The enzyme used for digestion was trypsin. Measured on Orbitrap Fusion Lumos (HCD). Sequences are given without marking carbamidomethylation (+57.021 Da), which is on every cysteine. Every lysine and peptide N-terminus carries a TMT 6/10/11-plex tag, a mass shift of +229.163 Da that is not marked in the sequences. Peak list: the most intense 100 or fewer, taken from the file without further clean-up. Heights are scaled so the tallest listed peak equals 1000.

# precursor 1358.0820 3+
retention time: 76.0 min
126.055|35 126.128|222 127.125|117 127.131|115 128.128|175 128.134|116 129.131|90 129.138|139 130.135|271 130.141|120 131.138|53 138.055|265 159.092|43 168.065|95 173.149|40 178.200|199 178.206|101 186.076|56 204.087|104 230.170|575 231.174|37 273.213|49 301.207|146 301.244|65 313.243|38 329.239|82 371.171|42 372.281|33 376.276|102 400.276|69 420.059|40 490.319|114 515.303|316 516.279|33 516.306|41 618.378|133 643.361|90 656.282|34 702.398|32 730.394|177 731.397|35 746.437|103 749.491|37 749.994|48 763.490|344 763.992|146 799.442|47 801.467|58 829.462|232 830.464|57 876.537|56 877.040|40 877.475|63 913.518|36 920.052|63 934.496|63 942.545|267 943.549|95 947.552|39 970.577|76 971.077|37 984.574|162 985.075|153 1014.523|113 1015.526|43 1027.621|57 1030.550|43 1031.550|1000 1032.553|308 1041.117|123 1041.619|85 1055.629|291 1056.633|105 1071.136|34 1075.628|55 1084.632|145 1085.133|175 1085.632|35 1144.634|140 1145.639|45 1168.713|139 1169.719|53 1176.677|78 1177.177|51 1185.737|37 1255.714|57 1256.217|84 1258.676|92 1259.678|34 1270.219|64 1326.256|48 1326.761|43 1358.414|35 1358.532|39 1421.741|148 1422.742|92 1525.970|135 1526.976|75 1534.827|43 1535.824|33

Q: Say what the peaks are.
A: 376.276 y1 +K, 490.319 y2 +N, 618.378 y3 +Q, 746.437 y4 +Q, 877.475 y5 +M, 934.496 y6 +G, 1031.550 y7 +P, 516.279 y7++, 1144.634 y8 +L, 1258.676 y9 +N, 1421.741 y10 +Y, 1534.827 y11 +I, 301.207 b1 +A, 400.276 b2 +V, 515.303 b3 +D, 643.361 b4 +Q, 730.394 b5 +S, 829.462 b6 +V, 942.545 b7 +L, 1055.629 b8 +L, 1168.713 b9 +L, 1525.970 b10 +K, 763.490 b10++, 876.537 b12++ +PE, 920.052 b13++ +S, 984.574 b14++ +E, 1041.117 b15++ +L, 1084.632 b16++ +S, 1176.677 b18++ +PS, 1326.256 b20++ +WI, 1014.523 y7-NH3, 1075.628 b16-H2O++, 273.213 a1, 372.281 a2, 702.398 a5, 801.467 a6, 371.171 int(PSW), 656.282 int(PGMQQN), 159.092 immonium W, 230.170 cleaved tag, 126.128 reporter ion, 127.125 reporter ion, 127.131 reporter ion, 128.128 reporter ion, 128.134 reporter ion, 129.131 reporter ion, 129.138 reporter ion, 130.135 reporter ion, 130.141 reporter ion, 131.138 reporter ion, 231.174 cleaved tag iso1, 516.306 b3 iso1, 731.397 b5 iso1, 763.992 b10++ iso1, 830.464 b6 iso1, 877.040 b12++ iso1, 943.549 b7 iso1, 985.075 b14++ iso1, 1015.526 y7-NH3 iso1, 1032.553 y7 iso1, 1041.619 b15++ iso1, 1056.633 b8 iso1, 1085.133 b16++ iso1, 1085.632 b16++ iso2, 1145.639 y8 iso1, 1169.719 b9 iso1, 1177.177 b18++ iso1, 1259.678 y9 iso1, 1326.761 b20++ iso1, 1422.742 y10 iso1, 1526.976 b10 iso1, 1535.824 y11 iso1

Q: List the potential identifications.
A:
1. AVDQSVLLLKPESELSPSWIYNLPGMQQNK, probability 0.99

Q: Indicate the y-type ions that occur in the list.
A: y1, y2, y3, y4, y5, y6, y7, y8, y9, y10 and y11.

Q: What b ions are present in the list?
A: b1, b2, b3, b4, b5, b6, b7, b8, b9, b10, b12, b13, b14, b15, b16, b18 and b20.

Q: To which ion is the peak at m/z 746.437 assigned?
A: m/z 746.437 is due to y4, that is, the last 4 residues (QQNK), charge 1+.